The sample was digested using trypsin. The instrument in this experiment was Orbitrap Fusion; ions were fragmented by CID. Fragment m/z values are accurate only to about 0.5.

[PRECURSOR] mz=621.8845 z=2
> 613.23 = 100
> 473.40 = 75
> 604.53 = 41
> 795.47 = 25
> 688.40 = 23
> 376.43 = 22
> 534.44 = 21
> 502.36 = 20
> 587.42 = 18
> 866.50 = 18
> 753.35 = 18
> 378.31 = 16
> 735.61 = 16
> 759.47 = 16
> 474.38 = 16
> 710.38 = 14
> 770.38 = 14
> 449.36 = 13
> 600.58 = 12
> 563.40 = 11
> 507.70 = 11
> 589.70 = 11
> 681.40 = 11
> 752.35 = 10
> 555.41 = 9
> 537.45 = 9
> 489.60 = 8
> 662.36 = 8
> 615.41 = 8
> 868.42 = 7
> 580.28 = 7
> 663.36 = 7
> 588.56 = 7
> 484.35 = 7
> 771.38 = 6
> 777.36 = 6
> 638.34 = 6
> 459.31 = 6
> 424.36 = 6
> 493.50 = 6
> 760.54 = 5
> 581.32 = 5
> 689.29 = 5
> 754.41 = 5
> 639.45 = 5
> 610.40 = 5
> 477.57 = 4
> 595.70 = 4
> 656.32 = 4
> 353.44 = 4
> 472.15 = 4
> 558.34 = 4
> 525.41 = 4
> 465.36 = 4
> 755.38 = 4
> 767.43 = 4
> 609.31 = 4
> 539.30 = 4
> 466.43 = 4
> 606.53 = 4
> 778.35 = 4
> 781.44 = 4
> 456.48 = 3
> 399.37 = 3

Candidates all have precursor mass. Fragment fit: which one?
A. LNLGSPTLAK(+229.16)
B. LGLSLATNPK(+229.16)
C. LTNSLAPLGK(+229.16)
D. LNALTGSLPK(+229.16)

Answer: B
Matches (b and y ions) = 1 for A, 9 for B, 2 for C and 3 for D.

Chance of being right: 99%
Explained peaks: {"613.23": "parent-H2O++", "473.40": "y2", "688.40": "y4", "376.43": "y1", "587.42": "y3", "759.47": "y5", "474.38": "y2 iso1", "770.38": "b8", "555.41": "b6", "588.56": "y3 iso1", "484.35": "b5", "771.38": "b8 iso1", "638.34": "b7-H2O", "760.54": "y5 iso1", "689.29": "y4 iso1"}